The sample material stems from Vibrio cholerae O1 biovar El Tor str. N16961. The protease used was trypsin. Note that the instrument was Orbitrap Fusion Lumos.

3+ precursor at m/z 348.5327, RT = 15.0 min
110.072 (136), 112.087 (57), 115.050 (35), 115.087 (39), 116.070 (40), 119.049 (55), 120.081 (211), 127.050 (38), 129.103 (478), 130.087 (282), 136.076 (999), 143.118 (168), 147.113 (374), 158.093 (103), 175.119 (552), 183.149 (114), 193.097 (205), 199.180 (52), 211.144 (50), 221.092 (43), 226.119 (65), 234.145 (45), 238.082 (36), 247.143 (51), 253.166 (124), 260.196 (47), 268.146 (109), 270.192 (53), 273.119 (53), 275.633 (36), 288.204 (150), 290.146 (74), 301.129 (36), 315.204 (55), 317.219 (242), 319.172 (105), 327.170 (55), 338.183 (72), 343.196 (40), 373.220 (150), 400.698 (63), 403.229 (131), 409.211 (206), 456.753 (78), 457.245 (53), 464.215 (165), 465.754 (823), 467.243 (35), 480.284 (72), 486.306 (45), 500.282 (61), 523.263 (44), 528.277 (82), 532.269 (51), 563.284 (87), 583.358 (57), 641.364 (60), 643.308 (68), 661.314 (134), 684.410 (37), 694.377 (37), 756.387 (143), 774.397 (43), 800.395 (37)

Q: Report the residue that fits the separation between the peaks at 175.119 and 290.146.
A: The match is aspartate (D): gap 115.027, residue mass 115.027.

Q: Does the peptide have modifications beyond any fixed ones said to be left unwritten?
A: No, there is none to report.

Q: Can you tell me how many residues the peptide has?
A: The peptide has 8 residues.

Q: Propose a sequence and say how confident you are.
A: LLREELDR (confident)

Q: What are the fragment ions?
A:
112.087 → imm. R-17
158.093 → y1-17
175.119 → y1
199.180 → a2
273.119 → y2-17
290.146 → y2
400.698 → y6-17^2+
403.229 → y3
409.211 → y6^2+
456.753 → y7-18^2+
457.245 → y7-17^2+
465.754 → y7^2+
528.277 → int. LREE
532.269 → y4
641.364 → b5
643.308 → y5-18
661.314 → y5
800.395 → y6-17
Probably co-isolated: GYKDVYGIK, charge 3, m/z 348.19; its peaks: y1 147.113, b2 221.092, y2 260.196, y3 317.219, b4 464.215, y4 480.284, b5 563.284, y6 694.377